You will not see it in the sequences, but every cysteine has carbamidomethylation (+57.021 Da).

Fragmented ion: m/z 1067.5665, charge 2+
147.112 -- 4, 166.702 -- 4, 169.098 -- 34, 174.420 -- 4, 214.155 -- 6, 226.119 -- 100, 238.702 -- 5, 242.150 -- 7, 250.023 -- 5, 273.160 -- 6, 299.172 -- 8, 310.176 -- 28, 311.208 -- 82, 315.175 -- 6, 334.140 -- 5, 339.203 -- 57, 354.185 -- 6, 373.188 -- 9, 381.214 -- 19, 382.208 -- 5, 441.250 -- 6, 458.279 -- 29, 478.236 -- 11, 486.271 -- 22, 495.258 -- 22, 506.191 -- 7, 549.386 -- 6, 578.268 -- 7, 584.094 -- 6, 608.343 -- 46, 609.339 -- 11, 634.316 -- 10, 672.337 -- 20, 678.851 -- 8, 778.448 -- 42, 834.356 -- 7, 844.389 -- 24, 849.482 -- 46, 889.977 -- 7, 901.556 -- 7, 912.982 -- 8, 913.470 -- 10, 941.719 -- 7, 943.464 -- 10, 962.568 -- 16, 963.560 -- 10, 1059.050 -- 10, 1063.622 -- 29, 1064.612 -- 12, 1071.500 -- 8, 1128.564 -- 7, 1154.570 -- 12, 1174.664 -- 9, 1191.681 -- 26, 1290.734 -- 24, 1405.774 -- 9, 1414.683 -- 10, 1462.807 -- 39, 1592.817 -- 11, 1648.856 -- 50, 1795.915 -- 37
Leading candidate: PAGIFGEGDVQTLAGILNAYK (high)
Elemental formula: C97H152N24O30 | From protein: Sterol-4-alpha-carboxylate 3-dehydrogenase ERG26, decarboxylating (FUG_LOCUS257675, A0A4U9EP75) | Position in protein: 228-248 | Order not fixed by the main ion series: P1-A2, G6-E7, G15-I16
Peak labels:
147.112,y1
169.098,b2
226.119,b3
242.150,int. AGI
299.172,int. LNA
310.176,y2
311.208,a4
334.140,int. FGE
339.203,b4
381.214,y3
458.279,a5
478.236,y4-NH3
486.271,b5
495.258,y4
608.343,y5
672.337,b7
778.448,y7
844.389,b9
849.482,y8
943.464,b10
962.568,y9
1059.050,precursor-NH3++
1063.622,y10
1071.500,b11
1154.570,b12-H2O
1174.664,y11-NH3
1191.681,y11
1290.734,y12
1405.774,y13
1462.807,y14
1648.856,y16
1795.915,y17

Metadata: The origin of the sample is Fusarium graminearum. The sample: extract: stress granule-enriched fraction. Protein cleavage by trypsin. The mass spectrometer was Q Exactive.